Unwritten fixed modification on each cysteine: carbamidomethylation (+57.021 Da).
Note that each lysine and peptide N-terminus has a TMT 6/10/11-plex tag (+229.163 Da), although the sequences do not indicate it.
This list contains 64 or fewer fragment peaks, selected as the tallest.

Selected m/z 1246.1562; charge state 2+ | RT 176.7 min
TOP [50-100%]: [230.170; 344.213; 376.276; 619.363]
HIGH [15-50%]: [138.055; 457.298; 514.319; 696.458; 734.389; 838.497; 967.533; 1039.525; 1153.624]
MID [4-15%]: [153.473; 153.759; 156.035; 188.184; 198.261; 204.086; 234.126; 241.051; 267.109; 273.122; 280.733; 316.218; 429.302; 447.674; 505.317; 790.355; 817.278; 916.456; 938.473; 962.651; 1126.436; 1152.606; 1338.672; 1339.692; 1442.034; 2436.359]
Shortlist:
1. NLGPINEWWITGFDGGEK	99%
Elemental formula: C110[13C]8H173N25[15N]2O32; Mass error: +1.2 ppm; Explained intensity: 74%; Bonds covered: 13 of 17; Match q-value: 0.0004; Protein: DNA (cytosine-5)-methyltransferase 1 (DNMT1, P26358); Protein positions: 457-474; Order taken from the database: P4-N6, G12-F13
Marked peaks: y1+ = 376.276, y2+ = 505.317, y4+ = 619.363, y5+ = 734.389, y7+ = 938.473, y8+ = 1039.525, y9+ = 1152.606, y10+ = 1338.672, b1+ = 344.213, b2+ = 457.298, b3+ = 514.319, b6+ = 838.497, b7+ = 967.533, b8+ = 1153.624, b9+ = 1339.692, a1+ = 316.218, a2+ = 429.302, intact tag = 230.170

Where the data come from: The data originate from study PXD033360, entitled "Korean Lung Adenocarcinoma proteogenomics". Taxon: Homo sapiens. Proteins were digested with trypsin. These are HCD spectra acquired on Q Exactive.